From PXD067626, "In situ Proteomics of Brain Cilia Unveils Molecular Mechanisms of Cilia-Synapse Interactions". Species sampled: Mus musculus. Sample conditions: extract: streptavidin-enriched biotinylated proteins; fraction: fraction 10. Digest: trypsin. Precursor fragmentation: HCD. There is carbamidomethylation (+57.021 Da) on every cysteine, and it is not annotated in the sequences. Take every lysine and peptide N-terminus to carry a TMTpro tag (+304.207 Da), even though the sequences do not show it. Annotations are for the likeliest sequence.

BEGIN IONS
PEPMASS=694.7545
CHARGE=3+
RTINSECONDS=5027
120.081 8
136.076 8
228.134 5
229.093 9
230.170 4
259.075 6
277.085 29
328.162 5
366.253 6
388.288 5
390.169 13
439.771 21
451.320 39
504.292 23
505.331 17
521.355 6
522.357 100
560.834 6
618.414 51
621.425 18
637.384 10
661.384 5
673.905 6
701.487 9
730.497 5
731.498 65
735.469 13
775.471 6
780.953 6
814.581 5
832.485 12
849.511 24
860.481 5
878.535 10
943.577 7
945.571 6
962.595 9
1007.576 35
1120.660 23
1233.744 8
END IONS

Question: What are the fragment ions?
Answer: 451.320 (y1); 522.357 (y2); 621.425 (y3); 735.469 (y4); 849.511 (y5); 962.595 (y6); 505.331 (b2); 618.414 (b3); 731.498 (b4); 878.535 (b5); 1007.576 (b6); 1120.660 (b7); 1233.744 (b8); 832.485 (y5-NH3); 945.571 (y6-NH3); 780.953 (y11-NH3^2+); 943.577 (b6-CH4SO); 228.134 (internal-IN); 229.093 (internal-NN); 259.075 (internal-M[Oxidation]E-H2O); 277.085 (internal-M[Oxidation]E); 328.162 (internal-NNV); 390.169 (internal-IM[Oxidation]E)

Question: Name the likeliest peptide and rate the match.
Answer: TVLIM[Oxidation]ELINNVAK
ID confidence: 99%
Lower-ranked matches: -

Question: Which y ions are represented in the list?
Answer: y1, y2, y3, y4, y5 and y6.